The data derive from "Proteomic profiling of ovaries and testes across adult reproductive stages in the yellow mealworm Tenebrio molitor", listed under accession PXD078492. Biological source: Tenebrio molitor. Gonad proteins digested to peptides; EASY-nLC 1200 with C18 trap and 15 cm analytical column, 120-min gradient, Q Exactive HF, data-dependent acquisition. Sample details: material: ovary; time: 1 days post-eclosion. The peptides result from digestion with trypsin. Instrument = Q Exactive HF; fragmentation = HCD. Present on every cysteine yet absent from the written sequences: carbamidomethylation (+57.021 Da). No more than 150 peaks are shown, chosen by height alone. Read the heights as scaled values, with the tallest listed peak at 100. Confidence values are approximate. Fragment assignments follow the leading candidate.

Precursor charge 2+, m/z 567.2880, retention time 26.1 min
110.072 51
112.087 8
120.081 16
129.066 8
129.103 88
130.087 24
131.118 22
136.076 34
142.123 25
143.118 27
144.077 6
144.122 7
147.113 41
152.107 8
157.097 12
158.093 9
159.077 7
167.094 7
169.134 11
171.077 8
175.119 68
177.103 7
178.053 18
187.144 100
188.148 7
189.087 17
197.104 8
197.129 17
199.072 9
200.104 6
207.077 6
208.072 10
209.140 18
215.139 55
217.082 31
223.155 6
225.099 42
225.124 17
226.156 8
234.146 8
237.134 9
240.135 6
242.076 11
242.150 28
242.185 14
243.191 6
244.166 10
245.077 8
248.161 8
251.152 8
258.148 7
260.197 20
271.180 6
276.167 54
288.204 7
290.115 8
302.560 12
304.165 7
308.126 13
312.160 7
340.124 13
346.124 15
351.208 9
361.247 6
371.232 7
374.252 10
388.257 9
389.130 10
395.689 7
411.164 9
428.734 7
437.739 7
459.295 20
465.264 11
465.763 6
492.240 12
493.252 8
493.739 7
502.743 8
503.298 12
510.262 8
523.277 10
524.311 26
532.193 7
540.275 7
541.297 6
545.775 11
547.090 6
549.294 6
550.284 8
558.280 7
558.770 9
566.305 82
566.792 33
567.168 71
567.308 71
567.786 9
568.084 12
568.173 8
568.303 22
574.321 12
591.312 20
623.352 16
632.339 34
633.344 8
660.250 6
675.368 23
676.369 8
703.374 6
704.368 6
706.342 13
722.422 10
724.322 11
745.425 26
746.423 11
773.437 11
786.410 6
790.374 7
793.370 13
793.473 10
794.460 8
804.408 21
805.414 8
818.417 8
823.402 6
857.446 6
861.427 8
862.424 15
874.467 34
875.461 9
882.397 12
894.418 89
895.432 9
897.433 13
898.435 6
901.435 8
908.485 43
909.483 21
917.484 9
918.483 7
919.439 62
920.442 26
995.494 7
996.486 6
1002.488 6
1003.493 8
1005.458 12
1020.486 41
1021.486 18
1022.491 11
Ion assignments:
- y1-H2O, 129.103
- y1-NH3, 130.087
- y1, 147.113
- a2, 187.144
- a2 isotope, 188.148
- b2-H2O, 197.129
- b2, 215.139
- y2-H2O, 242.185
- y2, 260.197
- internal TDE, 346.124
- y3-NH3, 371.232
- y3, 388.257
- y4, 459.295
- precursor-H2O++, 558.280
- y5, 574.321
- y6, 675.368
- y6 isotope, 676.369
- y7, 804.408
- y7 isotope, 805.414
- y8-H2O, 901.435
- y8, 919.439
- y8 isotope, 920.442
- y9, 1020.486
- y9 isotope, 1021.486
- y9 2nd isotope, 1022.491
Sequence: ITDETDAQLK
Certainty: very high, 99%
Calculated mass: 1132.5612 Da; Explained intensity: 26%; Bond coverage: 9 of 9; Residues whose order the peaks leave open: none